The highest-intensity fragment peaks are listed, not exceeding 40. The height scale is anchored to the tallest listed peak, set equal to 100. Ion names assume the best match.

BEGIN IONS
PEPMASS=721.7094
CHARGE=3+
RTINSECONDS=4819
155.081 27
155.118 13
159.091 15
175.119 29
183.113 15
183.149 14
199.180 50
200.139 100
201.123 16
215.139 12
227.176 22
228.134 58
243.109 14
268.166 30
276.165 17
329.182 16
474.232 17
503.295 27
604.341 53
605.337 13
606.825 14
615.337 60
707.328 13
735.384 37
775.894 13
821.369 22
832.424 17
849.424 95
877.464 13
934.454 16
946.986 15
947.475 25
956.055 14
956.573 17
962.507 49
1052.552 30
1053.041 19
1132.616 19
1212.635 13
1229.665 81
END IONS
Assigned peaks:
175.119: y1 +R
276.165: y2 +T
503.295: y4 +NI
604.341: y5 +T
735.384: y6 +M
849.424: y7 +N
962.507: y8 +L
1132.616: y10 +GL
1229.665: y11 +P
615.337: y11++
228.134: b2 +NI
329.182: b3 +T
821.369: b7
934.454: b8 +L
1212.635: y11-NH3
606.825: y11-NH3++
200.139: a2
155.081: int PG
199.180: int LL-CO
215.139: int IT
227.176: int LL
268.166: int LPG
Best match: NITSFEELPGLLNMTNITR
Probability: 99%
PTMs: none
Molecular formula: C94H155N25O31S
Error: +1.0 ppm
Cleavages seen: 12 of 18
Protein's organism: Psylliodes chrysocephalus
Observed mass: 2162.106 Da
Order not shown by the fragments: N1-I2, S4-E7, G10-L11, N16-I17

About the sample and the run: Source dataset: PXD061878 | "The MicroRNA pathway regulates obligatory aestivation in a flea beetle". Material from Psylliodes chrysocephalus was analysed. Sample conditions: material: whole body, adult females (pool of 4). Digestion was done with trypsin. MS2 spectra: HCD, acquired on Q Exactive.